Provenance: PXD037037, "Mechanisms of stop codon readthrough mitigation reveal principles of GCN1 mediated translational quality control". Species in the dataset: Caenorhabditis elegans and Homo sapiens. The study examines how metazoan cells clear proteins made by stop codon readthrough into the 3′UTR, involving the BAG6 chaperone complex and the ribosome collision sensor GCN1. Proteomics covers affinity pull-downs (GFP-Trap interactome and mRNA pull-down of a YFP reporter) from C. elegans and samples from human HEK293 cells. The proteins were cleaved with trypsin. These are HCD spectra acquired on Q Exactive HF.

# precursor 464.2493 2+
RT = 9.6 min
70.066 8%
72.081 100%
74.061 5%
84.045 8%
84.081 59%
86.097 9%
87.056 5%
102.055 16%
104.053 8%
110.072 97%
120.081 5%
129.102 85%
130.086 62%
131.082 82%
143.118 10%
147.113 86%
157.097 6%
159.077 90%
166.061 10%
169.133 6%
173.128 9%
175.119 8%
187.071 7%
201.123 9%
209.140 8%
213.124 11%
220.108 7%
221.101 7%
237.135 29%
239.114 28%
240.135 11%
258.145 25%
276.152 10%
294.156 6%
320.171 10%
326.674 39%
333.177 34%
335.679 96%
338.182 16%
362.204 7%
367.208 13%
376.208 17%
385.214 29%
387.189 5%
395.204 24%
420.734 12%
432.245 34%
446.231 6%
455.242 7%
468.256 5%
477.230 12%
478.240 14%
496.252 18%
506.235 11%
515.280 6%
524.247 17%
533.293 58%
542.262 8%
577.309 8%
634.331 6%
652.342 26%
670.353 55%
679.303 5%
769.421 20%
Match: KEHVSAEK (prob. 75%); alternatively EHKEKEK (prob. 5%); alternatively another sequence or form (prob. 20%)
Different peptides fit this precursor.
Identified fragments (top candidate): 72.08 -> V immonium | 84.05 -> E-H2O immonium | 84.08 -> K-NH3 immonium | 102.06 -> E immonium | 110.07 -> H immonium | 129.10 -> y1-H2O | 130.09 -> y1-NH3 | 131.08 -> int(SA-CO) | 147.11 -> y1 | 159.08 -> int(SA) | 209.14 -> int(HV-CO) | 237.14 -> int(HV) | 240.14 -> b2-H2O | 258.15 -> b2 | 276.15 -> y2 | 326.67 -> b6^2 | 335.68 -> y6^2 | 367.21 -> a3 | 387.19 -> int(VSAE) | 395.20 -> b3 | 455.24 -> prec-H2O^2 | 515.28 -> y5-H2O | 533.29 -> y5 | 634.33 -> b6-H2O | 652.34 -> b6 | 670.35 -> y6